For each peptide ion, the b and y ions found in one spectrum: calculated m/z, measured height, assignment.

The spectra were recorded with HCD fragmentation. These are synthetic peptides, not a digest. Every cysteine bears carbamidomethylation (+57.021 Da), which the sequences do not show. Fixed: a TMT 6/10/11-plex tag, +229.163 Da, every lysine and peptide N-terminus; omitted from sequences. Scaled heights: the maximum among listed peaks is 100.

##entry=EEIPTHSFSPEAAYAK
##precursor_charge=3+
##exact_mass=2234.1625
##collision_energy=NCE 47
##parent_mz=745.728
m/z  intensidad %  asignación
359.21  26  b1+
376.28  22  y1+
447.31  17  y2+
468.75  3  b6++
488.26  100  b2+
512.27  3  b7++
601.34  63  b3+
610.38  11  y3+
681.41  6  y4+
698.39  12  b4+
752.45  4  y5+
799.44  26  b5+
881.49  2  y6+
978.55  2  y7+

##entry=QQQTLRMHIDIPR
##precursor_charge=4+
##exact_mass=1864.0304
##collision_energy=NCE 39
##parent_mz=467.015
m/z  intensidad %  asignación
175.12  54  y1+
272.17  58  y2+
358.23  39  b1+
375.72  4  y6++
385.26  100  y3+
441.24  2  y7++
486.29  26  b2+
492.79  74  b6++
494.27  9  b10+++
500.28  89  y4+
519.29  4  y8++
558.31  21  b7++
575.83  11  y9++
613.37  53  y5+
626.35  19  y10++
626.84  44  b8++
690.38  5  y11++
715.39  4  b4+
740.90  7  b10++
750.43  5  y6+
828.48  3  b5+
881.47  4  y7+
1115.62  2  b7+

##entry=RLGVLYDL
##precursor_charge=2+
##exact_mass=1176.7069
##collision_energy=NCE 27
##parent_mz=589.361
m/z  intensidad %  asignación
132.10  2  y1+
247.13  6  y2+
328.23  2  b4++
384.77  5  b5++
386.27  1  b1+
410.19  2  y3+
466.30  14  b6++
523.81  100  b7++
655.45  1  b4+
768.53  3  b5+
931.59  3  b6+

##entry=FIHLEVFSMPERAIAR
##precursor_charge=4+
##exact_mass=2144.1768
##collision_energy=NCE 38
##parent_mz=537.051
m/z  intensidad %  asignación
175.12  21  y1+
246.16  2  y2+
293.69  9  y5++
314.19  78  b3++
359.24  2  y3+
370.74  12  b4++
377.24  29  b1+
406.74  10  y7++
430.28  6  y4+
435.26  43  b5++
472.26  7  y8++
484.79  11  b6++
490.32  100  b2+
515.78  29  y9++
552.63  3  y14+++
558.33  2  b7++
586.38  3  y5+
589.31  62  y10++
590.32  15  y15+++
601.84  3  b8++
627.38  50  b3+
638.85  67  y11++
703.37  73  y12++
740.47  2  b4+
759.91  28  y13++
812.47  3  y7+
828.44  2  y14++
869.51  2  b5+

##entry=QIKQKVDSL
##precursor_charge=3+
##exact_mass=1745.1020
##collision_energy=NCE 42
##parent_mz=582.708
m/z  intensidad %  asignación
132.10  5  y1+
219.13  7  y2+
358.23  100  b1+
414.79  23  b3++
471.31  37  b2+
478.82  21  b4++
638.41  26  y7++
657.45  5  b5++
694.95  26  y8++
790.49  12  y5+
918.55  14  y6+
956.63  5  b4+
1275.80  5  y7+

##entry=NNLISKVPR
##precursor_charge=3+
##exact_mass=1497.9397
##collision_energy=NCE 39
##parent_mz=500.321
m/z  intensidad %  asignación
175.12  51  y1+
272.17  57  y2+
344.21  30  b1+
364.75  6  y4++
371.24  11  y3+
408.27  15  y5++
458.26  100  b2+
464.81  16  y6++
521.35  16  y7++
564.86  99  b6++
571.34  56  b3+
578.37  17  y8++
614.39  44  b7++
684.42  14  b4+
728.50  2  y4+
771.46  6  b5+
815.53  14  y5+
928.61  7  y6+
1041.70  1  y7+
1155.74  2  y8+

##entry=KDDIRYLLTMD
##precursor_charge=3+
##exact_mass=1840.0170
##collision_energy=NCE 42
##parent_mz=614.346
m/z  intensidad %  asignación
134.04  9  y1+
265.09  17  y2+
294.22  6  b1++
351.73  30  b2++
409.24  100  b3++
465.79  14  b4++
543.84  21  b5++
587.43  7  b1+
625.37  13  b6++
681.91  22  b7++
702.46  11  b2+
738.45  7  b8++
817.48  38  b3+
930.57  4  b4+
1024.55  20  y8+
1139.58  6  y9+

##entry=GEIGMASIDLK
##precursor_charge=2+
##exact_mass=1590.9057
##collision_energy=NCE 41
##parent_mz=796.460
m/z  intensidad %  asignación
287.19  21  b1+
376.28  43  y1+
416.23  100  b2+
489.36  78  y2+
529.32  27  b3+
586.34  58  b4+
604.39  21  y3+
717.38  38  b5+
788.42  30  b6+
804.50  11  y5+
875.45  25  b7+
988.53  5  b8+
1006.58  3  y7+
1063.60  9  y8+
1103.56  31  b9+
1176.69  3  y9+
1216.64  2  b10+

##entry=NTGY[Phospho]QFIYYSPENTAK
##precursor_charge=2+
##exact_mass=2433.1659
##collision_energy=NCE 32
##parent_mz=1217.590
m/z  intensidad %  asignación
344.21  38  b1+
376.28  62  y1+
445.26  27  b2+
447.31  33  y2+
502.28  16  b3+
548.36  25  y3+
662.40  34  y4+
745.31  25  b4+
791.45  4  y5+
873.37  25  b5+
888.50  100  y6+
975.53  78  y7+
1020.44  48  b6+
1133.52  65  b7+
1138.59  48  y8+
1296.59  32  b8+
1301.66  65  y9+
1414.74  19  y10+
1459.65  22  b9+
1546.68  8  b10+
1561.81  12  y11+
1689.87  6  y12+
1772.78  3  b12+
1989.92  2  y14+

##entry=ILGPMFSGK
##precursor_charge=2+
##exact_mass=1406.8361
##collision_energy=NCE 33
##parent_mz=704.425
m/z  intensidad %  asignación
343.25  100  b1+
376.28  17  y1+
433.30  18  y2+
448.25  4  y6++
456.34  72  b2+
513.36  45  b3+
520.33  29  y3+
533.30  4  y8++
667.40  21  y4+
741.45  11  b5+
798.44  5  y5+
888.52  8  b6+
895.49  43  y6+
952.51  78  y7+
975.55  6  b7+
1032.57  4  b8+
1065.60  64  y8+

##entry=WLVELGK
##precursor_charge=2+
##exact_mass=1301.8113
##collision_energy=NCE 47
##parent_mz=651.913
m/z  intensidad %  asignación
376.28  22  y1+
416.25  100  b1+
433.30  43  y2+
529.33  51  b2+
546.38  24  y3+
628.40  20  b3+
675.42  13  y4+
757.44  17  b4+
774.49  7  y5+
870.53  2  b5+
887.58  5  y6+

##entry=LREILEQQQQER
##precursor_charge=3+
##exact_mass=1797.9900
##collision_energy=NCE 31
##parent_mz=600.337
m/z  intensidad %  asignación
175.12  68  y1+
250.18  6  b2++
304.16  4  y2+
314.70  28  b3++
371.24  13  b4++
408.70  4  y6++
427.79  17  b5++
432.22  19  y3+
492.31  100  b6++
556.34  53  b7++
560.28  31  y4+
620.37  59  b8++
628.40  4  b3+
684.40  53  b9++
688.34  39  y5+
741.48  3  b4+
748.43  57  b10++
812.95  89  b11++
816.40  52  y6+
854.57  4  b5+
945.44  33  y7+
983.61  6  b6+
1058.52  13  y8+
1111.67  4  b7+
1171.61  11  y9+

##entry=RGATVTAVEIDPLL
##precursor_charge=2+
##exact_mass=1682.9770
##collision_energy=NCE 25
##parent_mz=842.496
m/z  intensidad %  asignación
245.19  2  y2+
342.24  26  y3+
443.77  2  b7++
457.27  6  y4+
493.30  4  b8++
557.82  15  b9++
614.37  7  b10++
615.38  1  b4+
671.88  100  b11++
714.45  1  b5+
720.41  10  b12++
776.95  14  b13++
886.53  1  b7+
985.60  2  b8+
1114.64  4  b9+
1227.73  3  b10+
1342.75  12  b11+